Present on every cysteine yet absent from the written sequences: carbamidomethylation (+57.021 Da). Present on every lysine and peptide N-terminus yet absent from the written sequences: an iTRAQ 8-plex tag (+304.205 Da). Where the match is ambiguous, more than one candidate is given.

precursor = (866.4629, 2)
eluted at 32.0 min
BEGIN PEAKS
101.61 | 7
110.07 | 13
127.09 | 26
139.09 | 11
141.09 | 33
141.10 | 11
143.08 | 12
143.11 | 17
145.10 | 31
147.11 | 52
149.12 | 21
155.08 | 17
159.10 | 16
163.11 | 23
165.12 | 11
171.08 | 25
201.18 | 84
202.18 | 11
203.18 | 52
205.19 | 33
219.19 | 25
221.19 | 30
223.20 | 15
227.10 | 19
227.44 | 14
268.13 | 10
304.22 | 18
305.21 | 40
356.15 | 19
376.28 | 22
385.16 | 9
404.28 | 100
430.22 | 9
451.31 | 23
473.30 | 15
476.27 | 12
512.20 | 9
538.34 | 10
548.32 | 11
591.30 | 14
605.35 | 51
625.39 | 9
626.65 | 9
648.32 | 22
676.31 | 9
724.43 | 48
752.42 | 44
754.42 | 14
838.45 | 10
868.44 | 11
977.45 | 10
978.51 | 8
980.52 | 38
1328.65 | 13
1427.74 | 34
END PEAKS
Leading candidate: VSGGFPEESSK, high, 90%
Modifications: only the fixed ones
Bonds covered: 7 of 10
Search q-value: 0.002
Observed mass: 1730.911 Da
Ions assigned:
305.21	whole tag
376.28	a1
404.28	b1
451.31	y1
473.30	b2-H2O
538.34	y2
605.35	b4
625.39	y3
752.42	b5
754.42	y4
978.51	b7
980.52	y6
1328.65	y10

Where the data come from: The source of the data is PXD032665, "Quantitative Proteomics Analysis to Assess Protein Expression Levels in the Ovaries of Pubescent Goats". The specimen is from Capra hircus. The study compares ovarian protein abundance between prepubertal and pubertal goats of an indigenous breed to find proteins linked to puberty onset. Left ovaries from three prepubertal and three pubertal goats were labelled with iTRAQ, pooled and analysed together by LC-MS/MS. The sample: strain: Anhui white goat; material: ovary; itraq mix: prepubertal and pubertal ovaries. enzyme=trypsin. The spectra were recorded on Q Exactive HF.